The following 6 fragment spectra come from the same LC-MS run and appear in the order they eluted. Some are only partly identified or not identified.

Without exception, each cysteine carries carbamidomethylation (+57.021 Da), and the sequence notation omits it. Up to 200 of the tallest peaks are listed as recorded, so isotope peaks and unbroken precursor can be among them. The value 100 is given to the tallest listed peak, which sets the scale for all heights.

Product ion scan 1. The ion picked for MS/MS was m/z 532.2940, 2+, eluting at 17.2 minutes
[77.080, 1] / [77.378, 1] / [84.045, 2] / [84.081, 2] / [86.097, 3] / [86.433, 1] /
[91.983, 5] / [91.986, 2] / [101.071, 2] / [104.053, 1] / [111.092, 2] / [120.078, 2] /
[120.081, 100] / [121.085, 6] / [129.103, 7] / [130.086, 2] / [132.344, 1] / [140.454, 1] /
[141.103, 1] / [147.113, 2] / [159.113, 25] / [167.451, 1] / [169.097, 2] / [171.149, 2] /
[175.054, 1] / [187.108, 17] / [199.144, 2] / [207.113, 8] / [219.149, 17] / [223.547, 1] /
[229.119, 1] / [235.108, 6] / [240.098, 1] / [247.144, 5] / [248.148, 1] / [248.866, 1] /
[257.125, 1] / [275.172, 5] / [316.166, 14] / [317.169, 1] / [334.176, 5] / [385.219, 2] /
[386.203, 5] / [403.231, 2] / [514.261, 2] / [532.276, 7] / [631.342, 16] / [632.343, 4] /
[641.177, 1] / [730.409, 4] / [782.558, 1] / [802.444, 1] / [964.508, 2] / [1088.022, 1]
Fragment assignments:
- y1, 147.113
- y3, 275.172
- y4, 403.231
- y6, 631.342
- y7, 730.409
- y9, 964.508
- b2, 187.108
- b3, 334.176
- y1-H2O, 129.103
- y1-NH3, 130.086
- y4-H2O, 385.219
- y4-NH3, 386.203
- y5-H2O, 514.261
- b2-H2O, 169.097
- b3-H2O, 316.166
- a2, 159.113
- int. VV-CO, 171.149
- int. VV, 199.144
- int. SF-CO, 207.113
- int. FV-CO, 219.149
- int. VE, 229.119
- int. SF, 235.108
- int. FV, 247.144
- int. QGA, 257.125
- Imm-E-H2O, 84.045
- Imm-K-NH3, 84.081
- Imm-Q, 101.071
- Imm-F, 120.081
- Imm-F M+1, 121.085
- int. FV M+1, 248.148
- b3-H2O M+1, 317.169
- y6 M+1, 632.343
Proposed sequence: VSFVVEQGAK
Est. probability: 99%
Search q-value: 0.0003

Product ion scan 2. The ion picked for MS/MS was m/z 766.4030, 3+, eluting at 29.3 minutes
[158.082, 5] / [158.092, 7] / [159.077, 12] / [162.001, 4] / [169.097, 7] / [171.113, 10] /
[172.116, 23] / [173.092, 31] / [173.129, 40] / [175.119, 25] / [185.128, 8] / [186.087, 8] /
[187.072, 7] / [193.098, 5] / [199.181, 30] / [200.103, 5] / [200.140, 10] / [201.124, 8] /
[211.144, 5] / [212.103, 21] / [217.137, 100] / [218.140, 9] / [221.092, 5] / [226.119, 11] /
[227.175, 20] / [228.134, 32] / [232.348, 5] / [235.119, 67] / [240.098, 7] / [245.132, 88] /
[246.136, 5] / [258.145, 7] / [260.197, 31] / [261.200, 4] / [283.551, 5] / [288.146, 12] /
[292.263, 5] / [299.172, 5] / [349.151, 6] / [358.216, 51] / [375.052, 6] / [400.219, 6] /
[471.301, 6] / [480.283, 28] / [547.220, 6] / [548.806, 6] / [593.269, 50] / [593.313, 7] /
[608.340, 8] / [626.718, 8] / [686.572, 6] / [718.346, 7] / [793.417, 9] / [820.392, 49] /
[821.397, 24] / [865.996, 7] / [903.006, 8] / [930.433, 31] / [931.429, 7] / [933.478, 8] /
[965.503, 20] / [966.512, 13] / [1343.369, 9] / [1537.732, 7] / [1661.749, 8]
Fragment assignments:
- y2, 260.197
- y4, 480.283
- y5, 608.340
- y7, 793.417
- y9, 965.503
- b2, 235.119
- b6, 593.269
- b8, 820.392
- b9, 933.478
- b3-H2O, 288.146
- int. GVA, 228.134
- int. TGV, 258.145
- int. AIN, 299.172
- int. QGY, 349.151
- y2 M+1, 261.200
- b8 M+1, 821.397
- y9 M+1, 966.512
Proposed sequence: HPATDAINLAATGVATNAQGYIK
Est. probability: 90%
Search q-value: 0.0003

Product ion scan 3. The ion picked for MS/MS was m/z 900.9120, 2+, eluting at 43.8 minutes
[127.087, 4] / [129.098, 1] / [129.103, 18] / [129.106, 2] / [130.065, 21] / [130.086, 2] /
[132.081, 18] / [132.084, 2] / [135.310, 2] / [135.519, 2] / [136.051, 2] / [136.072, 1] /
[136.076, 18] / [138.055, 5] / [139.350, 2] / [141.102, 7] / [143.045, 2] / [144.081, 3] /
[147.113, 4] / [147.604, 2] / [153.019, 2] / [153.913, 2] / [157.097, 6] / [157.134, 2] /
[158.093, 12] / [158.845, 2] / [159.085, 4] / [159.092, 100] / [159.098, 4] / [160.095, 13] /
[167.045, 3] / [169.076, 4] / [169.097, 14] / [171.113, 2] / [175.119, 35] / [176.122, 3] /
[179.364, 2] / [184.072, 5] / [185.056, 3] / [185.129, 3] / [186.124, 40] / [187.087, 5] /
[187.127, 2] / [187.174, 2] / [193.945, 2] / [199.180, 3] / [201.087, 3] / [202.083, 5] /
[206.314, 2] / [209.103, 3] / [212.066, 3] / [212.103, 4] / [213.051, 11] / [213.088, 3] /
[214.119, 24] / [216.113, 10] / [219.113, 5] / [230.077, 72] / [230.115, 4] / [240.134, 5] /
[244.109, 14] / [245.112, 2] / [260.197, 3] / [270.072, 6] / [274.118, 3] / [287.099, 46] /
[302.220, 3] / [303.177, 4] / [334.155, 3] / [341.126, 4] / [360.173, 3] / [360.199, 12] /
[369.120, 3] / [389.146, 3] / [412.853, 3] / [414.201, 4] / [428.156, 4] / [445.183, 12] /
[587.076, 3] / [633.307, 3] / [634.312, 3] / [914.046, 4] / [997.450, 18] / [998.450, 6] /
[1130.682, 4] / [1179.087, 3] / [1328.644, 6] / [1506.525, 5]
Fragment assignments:
- y1, 175.119
- y3, 303.177
- y4, 360.199
- y6, 633.307
- y9, 997.450
- y12, 1328.644
- b2, 230.077
- b3, 287.099
- y1-NH3, 158.093
- b2-H2O, 212.066
- b2-NH3, 213.051
- b3-NH3, 270.072
- a2, 202.083
- int. AI-CO, 157.134
- int. AI, 185.129
- int. GW-CO, 216.113
- int. FA, 219.113
- int. GW, 244.109
- int. SW, 274.118
- int. WF, 334.155
- Imm-Y, 136.076
- Imm-W, 159.092
- Imm-W M+1, 160.095
- y1 M+1, 176.122
- int. GW M+1, 245.112
- y9 M+1, 998.450
Proposed sequence: NDGWFAINSYSWGGAR
Est. probability: 99%
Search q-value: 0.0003

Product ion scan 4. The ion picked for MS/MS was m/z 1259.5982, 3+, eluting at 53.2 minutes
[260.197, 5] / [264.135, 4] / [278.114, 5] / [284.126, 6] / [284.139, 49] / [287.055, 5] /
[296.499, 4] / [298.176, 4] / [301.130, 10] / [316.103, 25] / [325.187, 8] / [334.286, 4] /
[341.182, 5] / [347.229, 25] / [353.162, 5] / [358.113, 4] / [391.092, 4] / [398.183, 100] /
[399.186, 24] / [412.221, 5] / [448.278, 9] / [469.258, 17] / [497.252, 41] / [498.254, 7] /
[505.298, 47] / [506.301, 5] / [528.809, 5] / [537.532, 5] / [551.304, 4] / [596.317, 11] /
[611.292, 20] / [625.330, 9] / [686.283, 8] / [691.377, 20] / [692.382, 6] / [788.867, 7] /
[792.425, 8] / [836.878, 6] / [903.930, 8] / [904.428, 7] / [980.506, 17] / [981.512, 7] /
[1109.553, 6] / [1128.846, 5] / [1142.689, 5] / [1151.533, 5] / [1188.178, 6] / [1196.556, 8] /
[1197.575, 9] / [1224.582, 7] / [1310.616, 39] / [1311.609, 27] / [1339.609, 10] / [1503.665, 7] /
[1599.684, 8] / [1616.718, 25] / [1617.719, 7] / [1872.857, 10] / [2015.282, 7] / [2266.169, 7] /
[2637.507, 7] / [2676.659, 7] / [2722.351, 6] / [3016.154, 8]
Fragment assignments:
- y2, 260.197
- y3, 347.229
- y4, 448.278
- y5, 505.298
- y6, 691.377
- y7, 792.425
- y9, 980.506
- y10, 1109.553
- y11, 1224.582
- y12, 1339.609
- y14, 1616.718
- y33(3+), 1197.575
- b7, 686.283
- b12, 1196.556
- b13, 1310.616
- b17(2+), 903.930
- y14-NH3, 1599.684
- b15-NH3(2+), 788.867
- int. PLN, 325.187
- int. NPW, 398.183
- int. PLNS, 412.221
- int. VNPW, 497.252
- int. PWNVV, 596.317
- int. PLNSVN, 625.330
- int. NPW M+1, 399.186
- int. VNPW M+1, 498.254
- y5 M+1, 506.301
- y6 M+1, 692.382
- b17(2+) M+1, 904.428
- y9 M+1, 981.512
- b13 M+1, 1311.609
- y14 M+1, 1617.719
Proposed sequence: GEDGNGRPLNSVNPWNVVAALNYDDESTTWGTSLK
Est. probability: 90%
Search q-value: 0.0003

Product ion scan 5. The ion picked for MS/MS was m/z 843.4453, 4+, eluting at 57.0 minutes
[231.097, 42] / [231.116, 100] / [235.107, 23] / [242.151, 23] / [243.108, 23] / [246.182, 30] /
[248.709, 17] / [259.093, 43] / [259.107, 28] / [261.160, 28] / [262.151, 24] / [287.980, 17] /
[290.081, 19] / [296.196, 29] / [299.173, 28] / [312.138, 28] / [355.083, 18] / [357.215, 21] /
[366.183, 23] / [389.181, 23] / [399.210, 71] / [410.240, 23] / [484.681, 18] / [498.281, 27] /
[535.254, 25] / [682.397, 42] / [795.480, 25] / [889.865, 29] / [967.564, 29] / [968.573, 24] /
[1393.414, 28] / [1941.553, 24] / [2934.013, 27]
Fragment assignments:
- y2, 262.151
- y3, 399.210
- y4, 498.281
- y6, 682.397
- y7, 795.480
- y9, 967.564
- b3, 299.173
- int. TALA, 357.215
- int. PQY, 389.181
- y9 M+1, 968.573
Proposed sequence: GQLTTEQVPQYFLDLQNPTMVTALALVHSR
Est. probability: 60%
Alternatives: another sequence or form 40%

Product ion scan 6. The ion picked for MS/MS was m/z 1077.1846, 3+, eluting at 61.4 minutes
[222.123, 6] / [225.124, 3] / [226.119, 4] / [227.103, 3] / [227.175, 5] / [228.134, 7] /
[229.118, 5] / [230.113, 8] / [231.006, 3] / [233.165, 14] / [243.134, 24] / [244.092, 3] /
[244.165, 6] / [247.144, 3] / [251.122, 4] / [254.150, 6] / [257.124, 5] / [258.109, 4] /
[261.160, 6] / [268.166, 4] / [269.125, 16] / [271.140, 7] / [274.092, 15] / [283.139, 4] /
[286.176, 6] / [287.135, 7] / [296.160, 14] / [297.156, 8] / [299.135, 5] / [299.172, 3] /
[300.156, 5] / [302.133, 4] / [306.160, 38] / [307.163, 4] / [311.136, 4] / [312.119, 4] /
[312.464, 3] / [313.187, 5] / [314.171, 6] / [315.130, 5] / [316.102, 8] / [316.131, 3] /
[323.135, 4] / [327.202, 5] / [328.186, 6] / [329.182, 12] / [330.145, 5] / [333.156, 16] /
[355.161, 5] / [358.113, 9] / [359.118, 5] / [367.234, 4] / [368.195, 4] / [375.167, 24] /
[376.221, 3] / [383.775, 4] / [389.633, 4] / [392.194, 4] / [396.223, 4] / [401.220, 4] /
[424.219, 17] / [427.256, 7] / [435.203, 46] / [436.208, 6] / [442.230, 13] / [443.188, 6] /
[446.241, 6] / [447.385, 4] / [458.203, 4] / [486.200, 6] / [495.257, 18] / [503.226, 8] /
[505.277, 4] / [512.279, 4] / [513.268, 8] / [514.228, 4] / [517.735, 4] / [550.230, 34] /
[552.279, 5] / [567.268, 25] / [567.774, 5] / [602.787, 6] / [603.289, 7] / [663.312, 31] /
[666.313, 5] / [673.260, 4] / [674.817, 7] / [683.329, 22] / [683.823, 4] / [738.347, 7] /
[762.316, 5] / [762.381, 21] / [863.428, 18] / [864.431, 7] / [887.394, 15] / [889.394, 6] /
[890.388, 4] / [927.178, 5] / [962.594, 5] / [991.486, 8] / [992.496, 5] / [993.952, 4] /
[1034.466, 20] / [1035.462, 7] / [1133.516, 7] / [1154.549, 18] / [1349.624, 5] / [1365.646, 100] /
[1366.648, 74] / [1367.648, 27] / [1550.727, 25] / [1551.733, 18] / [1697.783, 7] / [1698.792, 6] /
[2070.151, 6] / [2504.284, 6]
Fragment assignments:
- y2, 306.160
- y3, 435.203
- y4, 550.230
- y5, 663.312
- y6, 762.381
- y7, 863.428
- y8, 991.486
- y9, 1154.549
- y11, 1365.646
- y11(2+), 683.329
- y13, 1550.727
- y14, 1697.783
- b2, 243.134
- b3, 314.171
- b4, 442.230
- b5, 513.268
- b9, 887.394
- b10, 1034.466
- y11-NH3(2+), 674.817
- b2-H2O, 225.124
- b3-H2O, 296.160
- b4-H2O, 424.219
- b5-H2O, 495.257
- b6-H2O, 552.279
- b8-H2O, 738.347
- a3, 286.176
- int. QP, 226.119
- int. VAG, 228.134
- int. ID, 229.118
- int. QT, 230.113
- int. IF-CO, 233.165
- int. GAD, 244.092
- int. FV, 247.144
- int. QAG, 257.124
- int. IF, 261.160
- int. AQA, 271.140
- int. GQP, 283.139
- int. AGSA, 287.135
- int. IAQ, 313.187
- int. AGAD, 315.130
- int. VID, 328.186
- int. QTV, 329.182
- int. FGQ, 333.156
- int. PNY, 375.167
- int. IFGQ, 446.241
- int. QPNY, 503.226
- y2 M+1, 307.163
- y3 M+1, 436.208
- y7 M+1, 864.431
- y8 M+1, 992.496
- b10 M+1, 1035.462
- y11 M+1, 1366.648
- y11 M+2, 1367.648
- y13 M+1, 1551.733
- y14 M+1, 1698.792
Proposed sequence: EIAQAGADMFVAGSAIFGQPNYQTVIDEMR
Est. probability: 99%
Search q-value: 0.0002

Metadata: Species sampled: Vibrio anguillarum. Cultures in LB with 2% salt (LBs20) at 25°C harvested at several OD600 values or grown in M9va with salmon serum; pellet and secretome separated, bead homogenization, TCA precipitation, trypsin digestion, nanoLC-MS/MS on Ultimate 3000 with Q Exactive. Proteolysis: trypsin. Note that the data were acquired on Q Exactive with HCD fragmentation.